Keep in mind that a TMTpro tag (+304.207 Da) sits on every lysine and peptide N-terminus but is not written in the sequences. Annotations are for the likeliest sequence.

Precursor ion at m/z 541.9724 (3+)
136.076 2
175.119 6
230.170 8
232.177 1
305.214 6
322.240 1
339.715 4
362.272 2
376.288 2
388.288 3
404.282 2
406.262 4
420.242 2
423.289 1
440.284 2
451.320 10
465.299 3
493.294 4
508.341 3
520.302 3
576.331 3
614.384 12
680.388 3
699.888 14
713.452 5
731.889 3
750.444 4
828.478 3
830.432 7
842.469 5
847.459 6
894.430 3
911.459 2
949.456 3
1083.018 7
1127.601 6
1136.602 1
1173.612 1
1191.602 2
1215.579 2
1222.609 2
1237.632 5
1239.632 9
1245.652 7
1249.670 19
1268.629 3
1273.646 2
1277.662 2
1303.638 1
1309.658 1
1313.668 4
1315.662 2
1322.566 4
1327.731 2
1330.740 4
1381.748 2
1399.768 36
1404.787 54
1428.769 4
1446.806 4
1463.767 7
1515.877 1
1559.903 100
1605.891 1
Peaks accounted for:
451.320 → y1 +K
614.384 → y2 +Y
713.452 → y3 +V
828.478 → y4 +D
406.262 → b1 +T
493.294 → b2 +S
911.459 → b5 +M[Oxidation]RD
576.331 → b3-CH4SO
847.459 → b5-CH4SO
894.430 → b5-NH3
465.299 → a2
136.076 → imm(Y)
305.214 → cleaved tag
Sequences that fit: {"TSM[Oxidation]RDVYK": "90%"}
Mods: oxidation on M3; Mass error: +0.4 ppm; Cleavages seen: 6 of 7; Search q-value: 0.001; Protein: Rab GDP dissociation inhibitor beta (Gdi2, Q61598); Residues: 166-173; Observed mass: 1622.895 Da; Residues the ladder does not order: M3-R4

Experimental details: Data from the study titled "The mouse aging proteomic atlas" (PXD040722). Source species: Mus musculus. Experimental condition: strain: C57BL/6J; genotype: wild type; mixed in run: ages 6, 15, 24 and 30 months. Digestion enzyme: trypsin. MS/MS acquired on Orbitrap Fusion Lumos.